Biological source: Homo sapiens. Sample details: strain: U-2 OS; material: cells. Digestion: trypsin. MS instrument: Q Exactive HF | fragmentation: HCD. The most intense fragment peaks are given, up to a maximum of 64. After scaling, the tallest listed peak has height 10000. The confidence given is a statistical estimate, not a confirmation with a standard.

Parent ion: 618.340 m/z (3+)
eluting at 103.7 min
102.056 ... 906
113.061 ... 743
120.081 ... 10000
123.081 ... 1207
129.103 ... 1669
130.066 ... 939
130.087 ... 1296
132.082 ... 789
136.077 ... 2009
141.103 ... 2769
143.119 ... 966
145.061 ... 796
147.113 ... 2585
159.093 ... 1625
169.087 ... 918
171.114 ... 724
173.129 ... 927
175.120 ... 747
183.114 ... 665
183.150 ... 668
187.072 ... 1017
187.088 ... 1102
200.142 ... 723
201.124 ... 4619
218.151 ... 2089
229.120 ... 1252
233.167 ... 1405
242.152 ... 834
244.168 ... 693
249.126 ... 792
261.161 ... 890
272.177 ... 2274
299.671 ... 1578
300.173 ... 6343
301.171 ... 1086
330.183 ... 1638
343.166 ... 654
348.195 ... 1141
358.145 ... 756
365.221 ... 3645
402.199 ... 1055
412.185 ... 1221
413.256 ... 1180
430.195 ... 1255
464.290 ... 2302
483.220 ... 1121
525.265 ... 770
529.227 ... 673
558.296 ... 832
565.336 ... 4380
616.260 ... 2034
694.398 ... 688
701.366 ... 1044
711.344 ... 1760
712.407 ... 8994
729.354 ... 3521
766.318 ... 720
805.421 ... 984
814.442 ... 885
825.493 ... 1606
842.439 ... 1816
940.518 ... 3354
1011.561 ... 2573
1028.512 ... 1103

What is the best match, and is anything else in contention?
LWISN[+0.9840]GGLADIFTVFAK
Reliability: strong

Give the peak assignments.
y1 (147.113), y2 (218.151), y3 (365.221), y3++ (183.114), y4 (464.290), y5 (565.336), y6 (712.407), y7 (825.493), y8 (940.518), y9 (1011.561), b2 (300.173), b3 (413.256), b7 (729.354), b8 (842.439), b10 (1028.512), y1-H2O (129.103), y1-NH3 (130.087), y2-H2O (200.142), y2-NH3 (201.124), y3-NH3 (348.195), y6-H2O (694.398), b7-H2O (711.344), a2 (272.177), a7 (701.366), GL-CO internal (143.119), GL internal (171.114), AD internal (187.072), DI internal (229.120), IF-CO internal (233.167), GLA internal (242.152), FT internal (249.126), IF internal (261.161), N[+0.9840]GGL internal (343.166), immonium F (120.081), immonium W (159.093)

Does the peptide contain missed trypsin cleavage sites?
None present.